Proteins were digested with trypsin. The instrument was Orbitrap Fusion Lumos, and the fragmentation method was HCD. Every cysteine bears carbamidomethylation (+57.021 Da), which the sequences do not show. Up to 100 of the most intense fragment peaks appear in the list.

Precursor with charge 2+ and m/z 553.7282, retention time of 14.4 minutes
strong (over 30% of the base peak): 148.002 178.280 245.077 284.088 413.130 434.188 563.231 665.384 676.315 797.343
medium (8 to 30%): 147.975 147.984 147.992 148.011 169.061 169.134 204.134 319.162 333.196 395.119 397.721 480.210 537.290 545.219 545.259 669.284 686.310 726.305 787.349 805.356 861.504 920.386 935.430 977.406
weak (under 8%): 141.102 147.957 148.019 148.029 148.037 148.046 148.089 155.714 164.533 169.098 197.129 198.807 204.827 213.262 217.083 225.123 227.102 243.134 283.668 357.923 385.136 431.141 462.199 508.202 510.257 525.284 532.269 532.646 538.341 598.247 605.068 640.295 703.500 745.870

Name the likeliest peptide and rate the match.
1. EGDELEDN[Deamidated]GK (confidence 0.99)

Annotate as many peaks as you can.
204.134 = y2+; 319.162 = y3+; 434.188 = y4+; 563.231 = y5+; 676.315 = y6+; 805.356 = y7+; 920.386 = y8+; 977.406 = y9+; 431.141 = b4+; 787.349 = y7-H2O+; 169.061 = b2-H2O+; 284.088 = b3-H2O+; 413.130 = b4-H2O+; 545.219 = parent-NH3++

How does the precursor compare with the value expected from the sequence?
Calculated m/z: 553.7278; error: +0.6 ppm.